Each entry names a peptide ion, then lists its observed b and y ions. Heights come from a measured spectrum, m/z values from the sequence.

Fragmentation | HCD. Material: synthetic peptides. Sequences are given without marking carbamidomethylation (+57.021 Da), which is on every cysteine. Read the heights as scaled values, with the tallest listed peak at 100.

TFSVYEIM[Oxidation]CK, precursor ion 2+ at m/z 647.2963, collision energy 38
1045.469 [21] y8
958.437 [8] y7
859.369 [49] y6
696.305 [28] y5
567.263 [48] y4
454.179 [85] y3
336.155 [31] b3
307.143 [93] y2
249.123 [100] b2
147.113 [14] y1

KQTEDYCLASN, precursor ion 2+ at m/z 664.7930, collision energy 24
1196.525 [17] b10
1109.493 [94] b9
1038.456 [100] b8
925.372 [90] b7
765.341 [35] b6
727.308 [4] y6
602.278 [16] b5
598.766 [46] b10++
564.245 [13] y5
555.250 [95] b9++
519.732 [75] b8++
487.251 [13] b4
463.190 [49] b7++
404.214 [13] y4
383.174 [3] b6++
358.208 [8] b3
291.130 [42] y3
257.161 [5] b2
220.093 [94] y2
133.061 [32] y1

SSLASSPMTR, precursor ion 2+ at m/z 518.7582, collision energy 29
862.445 [10] y8
749.361 [100] y7
678.324 [76] y6
591.292 [27] y5
504.260 [25] y4
359.193 [7] b4
288.155 [15] b3
175.119 [5] y1
175.071 [9] b2

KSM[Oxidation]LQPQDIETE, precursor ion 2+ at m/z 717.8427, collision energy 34
1186.577 [10] b10
1057.535 [14] b9
944.451 [41] b8
831.373 [16] y7
829.424 [10] b7
701.365 [4] b6
604.312 [67] b5
529.271 [3] b9++
491.235 [2] y4
472.729 [13] b8++
415.215 [3] b7++
378.151 [4] y3
363.170 [6] b3
351.186 [2] b6++
249.108 [100] y2
216.134 [4] b2
148.060 [75] y1

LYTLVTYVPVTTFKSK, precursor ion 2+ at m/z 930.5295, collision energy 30
1583.904 [7] y14
1482.857 [3] y13
1369.773 [34] y12
1270.704 [95] y11
1169.656 [43] y10
1006.593 [42] y9
907.525 [100] y8
792.456 [3] y14++
741.932 [2] y13++
711.404 [11] y6
691.403 [4] b6
685.390 [2] y12++
610.356 [7] y5
590.355 [8] b5
509.308 [6] y4
491.286 [13] b4
378.202 [47] b3
362.240 [3] y3
277.155 [20] b2
234.145 [3] y2
147.113 [17] y1

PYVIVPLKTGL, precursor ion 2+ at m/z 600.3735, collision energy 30
1102.687 [6] y10
840.555 [19] y8
782.481 [1] b7
727.471 [37] y7
669.397 [1] b6
628.403 [100] y6
572.344 [14] b5
531.350 [3] y5
506.315 [1] b9++
473.276 [36] b4
418.266 [18] y4
364.239 [3] y7++
360.192 [80] b3
314.705 [1] y6++
290.171 [4] y3
261.123 [91] b2
189.123 [2] y2
132.102 [2] y1

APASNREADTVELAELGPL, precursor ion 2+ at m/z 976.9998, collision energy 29
1724.845 [24] b17
1667.823 [14] b16
1554.740 [24] b15
1425.697 [13] b14
1354.660 [12] b13
1241.576 [22] b12
1112.533 [12] b11
1013.465 [5] b10
912.417 [16] b9
862.926 [2] b17++
834.415 [2] b16++
797.390 [5] b8
777.873 [21] b15++
726.353 [3] b7
713.352 [17] b14++
677.833 [34] b13++
621.291 [50] b12++
599.340 [2] y6
597.310 [1] b6
556.770 [7] b11++
528.303 [4] y5
507.236 [5] b10++
399.260 [11] y4
286.176 [40] y3
240.134 [2] b3
229.155 [100] y2
169.097 [3] b2
132.102 [1] y1

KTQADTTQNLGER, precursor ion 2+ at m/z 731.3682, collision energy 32
1333.634 [90] y12
1232.587 [65] y11
1104.528 [100] y10
1033.491 [75] y9
918.464 [75] y8
874.427 [5] b8
817.416 [35] y7
716.369 [20] y6
588.310 [20] y5
544.273 [20] b5
474.267 [15] y4
429.246 [10] b4
361.183 [20] y3
358.208 [10] b3
230.150 [15] b2
175.119 [20] y1

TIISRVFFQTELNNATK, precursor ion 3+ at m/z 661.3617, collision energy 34
1411.722 [3] y12
1193.668 [5] b10
1165.585 [6] y10
1092.620 [9] b9
1018.516 [6] y9
964.561 [16] b8
918.486 [3] b16++
890.458 [26] y8
884.473 [100] y15++
867.962 [5] b15++
827.931 [26] y14++
817.493 [21] b7
670.425 [10] b6
661.859 [15] b11++
660.367 [30] y6
571.356 [7] b5
547.283 [24] y5
433.241 [18] y4
328.223 [3] b3
319.198 [15] y3
248.160 [29] y2
215.139 [59] b2
147.113 [25] y1

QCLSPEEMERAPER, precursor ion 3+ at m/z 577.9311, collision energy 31
802.364 [13] y13++
722.348 [62] y12++
665.806 [83] y11++
628.353 [1] y5
622.290 [100] y10++
573.764 [7] y9++
509.243 [13] y8++
472.251 [2] y4
444.721 [5] y7++
402.181 [1] b3
401.214 [1] y3
314.680 [3] y5++
289.096 [6] b2
175.119 [13] y1

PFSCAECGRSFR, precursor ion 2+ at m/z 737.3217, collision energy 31
1299.525 [41] b11
1229.515 [18] y10
1152.456 [14] b10
1142.483 [7] y9
1065.424 [20] b9
982.452 [10] y8
911.415 [11] y7
782.373 [47] y6
688.795 [60] y11++
622.342 [11] y5
615.261 [59] y10++
571.745 [15] y9++
563.228 [18] b5
492.191 [14] b4
491.730 [10] y8++
456.211 [5] y7++
409.219 [32] y3
391.690 [24] y6++
332.160 [33] b3
322.187 [14] y2
245.128 [66] b2
175.119 [100] y1

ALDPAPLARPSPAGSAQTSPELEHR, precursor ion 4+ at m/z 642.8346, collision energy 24
1096.538 [2] y9
1051.043 [6] y20++
968.480 [6] y8
867.432 [6] y7
832.405 [2] y16++
795.403 [64] y23+++
780.400 [17] y6
757.061 [100] y22+++
736.896 [2] b16++
724.710 [7] y21+++
701.378 [51] b15++
701.031 [48] y20+++
630.985 [1] y18+++
627.807 [1] y11++
584.291 [2] y10++
548.773 [2] y9++
484.743 [2] y8++
468.245 [5] b5
434.220 [3] y7++
397.208 [1] b4
390.704 [7] y6++
312.178 [1] y2
300.155 [29] b3
185.128 [24] b2
175.119 [1] y1

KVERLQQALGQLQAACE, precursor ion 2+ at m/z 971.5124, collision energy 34
1492.859 [4] b13
1364.801 [9] b12
1251.717 [17] b11
1123.658 [14] b10
1066.637 [26] b9
989.472 [1] y9
953.553 [22] b8
882.516 [16] b7
817.970 [5] b15++
782.452 [11] b14++
754.457 [20] b6
746.933 [14] b13++
691.308 [3] y6
682.904 [18] b12++
626.362 [45] b11++
578.224 [7] y5
562.333 [8] b10++
533.822 [16] b9++
513.314 [12] b4
477.280 [16] b8++
450.165 [8] y4
379.128 [13] y3
357.213 [3] b3
308.091 [100] y2
228.171 [2] b2
148.060 [3] y1